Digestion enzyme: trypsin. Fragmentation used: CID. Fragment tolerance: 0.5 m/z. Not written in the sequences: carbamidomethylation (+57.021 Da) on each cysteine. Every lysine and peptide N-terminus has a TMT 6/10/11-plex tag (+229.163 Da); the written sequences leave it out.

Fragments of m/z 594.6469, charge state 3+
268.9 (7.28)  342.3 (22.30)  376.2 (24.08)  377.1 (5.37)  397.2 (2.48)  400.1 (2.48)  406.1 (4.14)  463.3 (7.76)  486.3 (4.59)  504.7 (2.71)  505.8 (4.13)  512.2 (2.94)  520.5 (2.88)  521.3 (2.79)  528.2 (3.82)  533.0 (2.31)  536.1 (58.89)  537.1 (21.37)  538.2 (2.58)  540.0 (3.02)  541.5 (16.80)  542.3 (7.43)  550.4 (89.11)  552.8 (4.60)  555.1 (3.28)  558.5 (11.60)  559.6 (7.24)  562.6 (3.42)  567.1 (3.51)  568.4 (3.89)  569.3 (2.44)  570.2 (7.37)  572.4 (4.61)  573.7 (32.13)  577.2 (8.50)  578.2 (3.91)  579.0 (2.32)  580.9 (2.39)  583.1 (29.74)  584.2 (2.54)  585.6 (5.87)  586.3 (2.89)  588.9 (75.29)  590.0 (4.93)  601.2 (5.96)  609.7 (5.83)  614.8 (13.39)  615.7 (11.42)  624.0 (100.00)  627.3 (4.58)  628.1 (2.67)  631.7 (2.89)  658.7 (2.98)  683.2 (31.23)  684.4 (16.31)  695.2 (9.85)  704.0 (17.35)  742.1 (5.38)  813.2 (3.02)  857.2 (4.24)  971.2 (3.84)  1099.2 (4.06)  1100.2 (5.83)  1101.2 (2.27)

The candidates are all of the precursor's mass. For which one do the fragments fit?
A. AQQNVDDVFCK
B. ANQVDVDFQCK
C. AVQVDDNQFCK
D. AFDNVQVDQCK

The peptide is AVQVDDNQFCK (C). b and y ions with a match: 6 for A, 7 for B, 17 for C and 3 for D.

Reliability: confident, 99%
Assignments: [(624.0, "b9++"), (550.4, "b8++"), (588.9, "parent-H2O+++"), (536.1, "y2"), (683.2, "y3"), (376.2, "y1"), (342.3, "y3++"), (537.1, "y2 M+1"), (704.0, "b10++"), (541.5, "b8-H2O++"), (614.8, "b9-H2O++"), (695.2, "b10-H2O++ or b10-NH3++"), (463.3, "y5++"), (377.1, "y1 M+1"), (627.3, "b4"), (857.2, "b6"), (528.2, "b3"), (400.1, "b2")]